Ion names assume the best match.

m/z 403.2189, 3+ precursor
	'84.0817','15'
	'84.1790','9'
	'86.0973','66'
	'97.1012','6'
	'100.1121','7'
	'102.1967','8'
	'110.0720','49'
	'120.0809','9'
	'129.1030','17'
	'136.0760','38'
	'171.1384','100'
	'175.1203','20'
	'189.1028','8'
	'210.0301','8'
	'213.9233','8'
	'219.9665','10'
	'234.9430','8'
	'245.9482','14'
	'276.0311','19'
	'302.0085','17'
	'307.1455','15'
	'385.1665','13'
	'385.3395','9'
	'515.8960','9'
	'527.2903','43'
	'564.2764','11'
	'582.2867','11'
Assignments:
  527.2903 y5
  582.2867 b5
  564.2764 b5-H2O
  86.0973 imm. L/I
  110.0720 imm. H
Top candidate: IHTETVPSSTK(+8.01) - weak
Measured neutral mass: 1206.635 Da

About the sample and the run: For digestion, trypsin was used. The peptides were measured on Q Exactive Plus. Charge deconvolution was applied to those fragments whose charge was readable.